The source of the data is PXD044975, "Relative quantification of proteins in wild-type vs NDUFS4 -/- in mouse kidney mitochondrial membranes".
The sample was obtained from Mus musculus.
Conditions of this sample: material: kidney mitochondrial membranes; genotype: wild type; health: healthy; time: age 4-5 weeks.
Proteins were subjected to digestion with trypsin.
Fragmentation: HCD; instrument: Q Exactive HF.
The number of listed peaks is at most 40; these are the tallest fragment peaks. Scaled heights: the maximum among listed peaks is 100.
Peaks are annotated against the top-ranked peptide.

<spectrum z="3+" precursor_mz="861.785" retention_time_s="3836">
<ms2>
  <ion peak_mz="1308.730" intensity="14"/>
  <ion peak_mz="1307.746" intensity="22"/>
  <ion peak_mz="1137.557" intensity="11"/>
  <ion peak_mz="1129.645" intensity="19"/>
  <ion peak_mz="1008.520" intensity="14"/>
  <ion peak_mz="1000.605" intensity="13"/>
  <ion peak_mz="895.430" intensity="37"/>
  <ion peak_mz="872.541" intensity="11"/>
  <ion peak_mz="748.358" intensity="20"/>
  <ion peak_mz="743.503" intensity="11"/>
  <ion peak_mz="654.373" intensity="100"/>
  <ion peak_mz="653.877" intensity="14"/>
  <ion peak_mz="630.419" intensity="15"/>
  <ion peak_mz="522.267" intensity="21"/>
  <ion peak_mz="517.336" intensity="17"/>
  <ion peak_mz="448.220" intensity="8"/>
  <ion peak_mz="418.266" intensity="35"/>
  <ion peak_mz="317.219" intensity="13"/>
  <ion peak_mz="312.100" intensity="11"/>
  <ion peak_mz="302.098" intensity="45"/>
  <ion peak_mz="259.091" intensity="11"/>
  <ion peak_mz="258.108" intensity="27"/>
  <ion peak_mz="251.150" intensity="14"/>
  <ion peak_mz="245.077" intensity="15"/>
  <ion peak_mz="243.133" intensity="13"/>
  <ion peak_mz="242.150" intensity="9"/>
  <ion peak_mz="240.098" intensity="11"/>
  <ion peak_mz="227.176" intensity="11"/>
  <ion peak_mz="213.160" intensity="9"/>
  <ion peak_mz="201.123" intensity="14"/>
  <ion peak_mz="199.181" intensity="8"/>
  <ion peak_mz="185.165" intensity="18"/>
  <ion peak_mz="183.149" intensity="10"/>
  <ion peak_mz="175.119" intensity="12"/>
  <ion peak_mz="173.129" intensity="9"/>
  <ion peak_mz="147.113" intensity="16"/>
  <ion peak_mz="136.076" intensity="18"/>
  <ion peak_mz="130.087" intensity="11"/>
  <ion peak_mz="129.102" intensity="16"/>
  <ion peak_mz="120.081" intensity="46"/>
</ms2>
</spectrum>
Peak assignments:
147.113,y1
317.219,y3
418.266,y4
517.336,y5
630.419,y6
743.503,y7
872.541,y8
1000.605,y9
1129.645,y10
251.150,b2
522.267,b5
748.358,b7
895.430,b8
448.220,b8(2+)
1008.520,b9
1137.557,b10
129.102,y1-18
130.087,y1-17
201.123,y4-17(2+)
185.165,int LV-28
199.181,int IL-28
213.160,int LV
227.176,int IL
240.098,int EQ-18
243.133,int IE
258.108,int EQ
120.081,imm(F)
Candidates, best first:
1. IHAEAPEFIEMSVEQEILVTGIK (99%)
Modified residues: none; Monoisotopic mass: 2582.3302 Da; Explained intensity: 61%; Bond coverage: 15 of 22; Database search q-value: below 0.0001; Protein: ATP synthase F(1) complex catalytic subunit beta, mitochondrial (Atp5f1b, P56480); Protein's organism: Mus musculus; Measured neutral mass: 2582.333 Da; Termini: one end was not made by the enzyme